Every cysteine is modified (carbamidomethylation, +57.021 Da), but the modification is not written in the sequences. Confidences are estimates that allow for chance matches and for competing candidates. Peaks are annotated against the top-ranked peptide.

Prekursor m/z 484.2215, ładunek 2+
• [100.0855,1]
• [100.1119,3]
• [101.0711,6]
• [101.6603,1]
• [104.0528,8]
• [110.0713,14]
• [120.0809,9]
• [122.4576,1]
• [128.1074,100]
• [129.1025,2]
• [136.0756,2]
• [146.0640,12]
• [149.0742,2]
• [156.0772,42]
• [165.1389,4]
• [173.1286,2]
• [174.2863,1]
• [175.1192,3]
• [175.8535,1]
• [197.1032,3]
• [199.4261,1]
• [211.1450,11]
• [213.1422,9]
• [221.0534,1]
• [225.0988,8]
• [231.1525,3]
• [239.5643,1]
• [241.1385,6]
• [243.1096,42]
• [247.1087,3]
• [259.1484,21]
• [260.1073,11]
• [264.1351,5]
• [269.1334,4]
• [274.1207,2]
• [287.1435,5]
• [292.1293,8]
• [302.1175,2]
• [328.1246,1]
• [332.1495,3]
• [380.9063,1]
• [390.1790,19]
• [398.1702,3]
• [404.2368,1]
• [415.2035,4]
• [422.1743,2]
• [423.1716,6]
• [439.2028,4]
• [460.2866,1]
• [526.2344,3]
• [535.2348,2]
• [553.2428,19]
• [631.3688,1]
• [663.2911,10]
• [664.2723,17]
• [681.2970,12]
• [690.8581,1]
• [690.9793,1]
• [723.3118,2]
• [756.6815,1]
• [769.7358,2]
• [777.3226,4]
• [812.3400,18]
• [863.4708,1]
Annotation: 156.08 [y1 +H], 243.11 [y2 +S], 390.18 [y3 +F], 553.24 [y4 +Y], 681.30 [y5 +Q], 812.34 [y6 +M], 287.14 [b2 +(+42.01)-IM], 415.20 [b3 +Q], 225.10 [y2-18], 535.23 [y4-18], 663.29 [y5-18], 664.27 [y5-17], 332.15 [y5-18^2], 269.13 [b2-18], 128.11 [a1], 259.15 [a2], 260.11 [MQ internal], 264.14 [QY-28 internal], 292.13 [QY internal], 398.17 [YFS internal], 423.17 [MQY internal], 439.20 [QYF internal], 526.23 [QYFS internal], 101.07 [Imm-Q], 104.05 [Imm-M], 110.07 [Imm-H], 120.08 [Imm-F], 136.08 [Imm-Y]
Sequence: (+42.01)-IMQYFSH, 99%
Modified residues: acetylation on the N-terminus
Elemental formula: C45H62N10O12S
Calculated monoisotopic mass: 966.4269 Da
Mass error: +1.6 ppm
Backbone bonds with an ion: 6 of 6
Protein match: Thyroglobulin (TG, P01266)
Precursor neutral mass: 966.428 Da

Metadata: Origin (species): Homo sapiens. Ions fragmented via HCD.